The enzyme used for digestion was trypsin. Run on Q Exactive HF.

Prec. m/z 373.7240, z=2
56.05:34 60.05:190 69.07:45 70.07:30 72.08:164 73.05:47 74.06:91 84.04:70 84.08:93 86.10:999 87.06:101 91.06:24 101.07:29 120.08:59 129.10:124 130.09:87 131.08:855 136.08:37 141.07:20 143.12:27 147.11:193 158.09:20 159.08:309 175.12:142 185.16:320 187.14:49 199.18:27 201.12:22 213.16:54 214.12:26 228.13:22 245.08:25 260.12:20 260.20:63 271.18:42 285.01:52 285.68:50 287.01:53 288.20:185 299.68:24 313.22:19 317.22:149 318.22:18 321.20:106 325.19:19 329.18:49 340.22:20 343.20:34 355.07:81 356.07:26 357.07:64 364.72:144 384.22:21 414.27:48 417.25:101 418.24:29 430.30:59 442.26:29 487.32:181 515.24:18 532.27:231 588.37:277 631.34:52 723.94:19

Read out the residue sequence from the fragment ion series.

From precursor m/z 373.7240 and charge 2+, the neutral mass comes to 745.433 Da.

With water plus a proton (19.018) as the starting point, the y ladder from the C-terminus reads:
y1 147.11: +128.09 = K
y2 260.20: +113.09 = L/I
y3 317.22: +57.02 = G
y4 430.30: +113.08 = L/I
y5 487.32: +57.02 = G
y6 588.37: +101.05 = T
Gap between the last y ion and the whole peptide (MH+): 158.07 = a mass that would fit A + S, or G + T

Here is the b series, read from the N-terminus and starting from a proton (1.007):
b2 159.08: +158.07 = a mass that would fit A + S, or G + T
b3 260.12: +101.04 = T

Putting the steps together: <158.07>TGLGLK. This is not a full sequence. L stands for leucine or isoleucine, which have the same mass.

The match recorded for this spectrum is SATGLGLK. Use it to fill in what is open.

The gap of 158.07 is SA, calculated 158.069.
Whole peptide: calculated 745.433 Da, measured 745.433.

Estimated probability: 98%
Annotated peaks: 147.11 y1, 260.20 y2, 317.22 y3, 430.30 y4, 487.32 y5, 588.37 y6, 159.08 b2, 260.12 b3, 129.10 y1-H2O, 130.09 y1-NH3, 285.68 y6-H2O^2, 321.20 y7-H2O^2, 141.07 b2-H2O, 60.05 a1, 131.08 a2, 364.72 precursor-H2O^2, 228.13 int(GLG), 329.18 int(TGLG), 343.20 int(ATGL), 74.06 immonium T, 84.08 immonium K-NH3, 86.10 immonium L/I